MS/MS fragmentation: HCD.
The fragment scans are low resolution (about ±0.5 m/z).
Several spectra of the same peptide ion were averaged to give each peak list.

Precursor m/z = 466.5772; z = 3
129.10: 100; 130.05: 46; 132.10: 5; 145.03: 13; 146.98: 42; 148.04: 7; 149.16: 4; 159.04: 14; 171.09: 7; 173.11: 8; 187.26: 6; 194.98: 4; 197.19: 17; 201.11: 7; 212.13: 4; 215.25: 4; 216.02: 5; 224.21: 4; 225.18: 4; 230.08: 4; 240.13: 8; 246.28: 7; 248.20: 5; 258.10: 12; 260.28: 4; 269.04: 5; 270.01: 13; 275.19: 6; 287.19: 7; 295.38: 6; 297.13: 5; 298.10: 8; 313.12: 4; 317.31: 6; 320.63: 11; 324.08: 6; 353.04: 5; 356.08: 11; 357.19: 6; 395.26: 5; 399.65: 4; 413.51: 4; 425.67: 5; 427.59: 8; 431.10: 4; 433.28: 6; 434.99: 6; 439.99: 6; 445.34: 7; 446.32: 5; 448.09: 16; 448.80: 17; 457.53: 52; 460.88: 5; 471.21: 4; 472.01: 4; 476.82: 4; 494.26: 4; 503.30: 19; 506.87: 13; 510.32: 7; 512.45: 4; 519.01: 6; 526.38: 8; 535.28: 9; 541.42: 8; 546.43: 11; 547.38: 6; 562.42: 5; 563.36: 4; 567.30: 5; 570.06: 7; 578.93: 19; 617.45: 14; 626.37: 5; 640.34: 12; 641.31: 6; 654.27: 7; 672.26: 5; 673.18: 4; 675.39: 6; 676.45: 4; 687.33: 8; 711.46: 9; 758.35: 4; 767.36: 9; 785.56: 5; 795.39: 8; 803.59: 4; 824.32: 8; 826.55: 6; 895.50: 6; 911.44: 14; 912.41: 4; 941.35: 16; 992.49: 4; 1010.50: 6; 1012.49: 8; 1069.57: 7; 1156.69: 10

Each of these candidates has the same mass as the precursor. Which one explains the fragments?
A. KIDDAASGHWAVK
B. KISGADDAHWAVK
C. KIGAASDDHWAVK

(B)
b and y ions matched to peaks: 16 for A, 26 for B and 14 for C.

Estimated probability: 0.99
Fragment assignments:
y1 +K 146.98
y2 +V 246.28
y3 +A 317.31
y4 +W 503.30
y5 +H 640.34
y5++ 320.63
y6 +A 711.46
y6++ 356.08
y7 +D 826.55
y8 +D 941.35
y9 +A 1012.49
y9++ 506.87
y10 +G 1069.57
y10++ 535.28
y11 +S 1156.69
y11++ 578.93
b5 457.53
b7 +DD 687.33
b8 +A 758.35
b9 +H 895.50
b9++ 448.09
y1-H2O 129.10
y10-H2O++ 526.38
b2-H2O 224.21
b12-H2O++ 617.45
imm W 159.04
y5 isotope 641.31